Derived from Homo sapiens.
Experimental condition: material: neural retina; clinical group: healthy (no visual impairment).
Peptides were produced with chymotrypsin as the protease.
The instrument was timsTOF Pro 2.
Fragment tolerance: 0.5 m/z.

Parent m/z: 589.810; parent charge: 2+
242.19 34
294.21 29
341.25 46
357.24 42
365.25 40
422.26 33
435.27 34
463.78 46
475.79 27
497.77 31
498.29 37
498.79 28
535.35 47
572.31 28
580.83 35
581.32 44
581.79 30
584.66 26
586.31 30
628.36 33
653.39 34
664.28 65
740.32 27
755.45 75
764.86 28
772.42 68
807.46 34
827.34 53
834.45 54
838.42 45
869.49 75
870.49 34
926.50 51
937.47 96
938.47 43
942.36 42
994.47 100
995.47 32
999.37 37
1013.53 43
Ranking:
1. LQVKGTGANGSF, probability 99%
PTMs: none | Elemental formula: C51H83N15O17 | Share of listed intensity explained: 35% | Bond coverage: 7 of 11 | Neutral mass: 1177.605 Da | Order not fixed by the main ion series: L1-Q2, K4-G5, T6-A8
Peaks accounted for: 242.19 [b2], 341.25 [b3], 580.83 [precursor-18^2], 653.39 [y7], 755.45 [b8], 838.42 [y9], 869.49 [b9], 870.49 [b9+i], 926.50 [b10], 937.47 [y10], 938.47 [y10+i], 1013.53 [b11]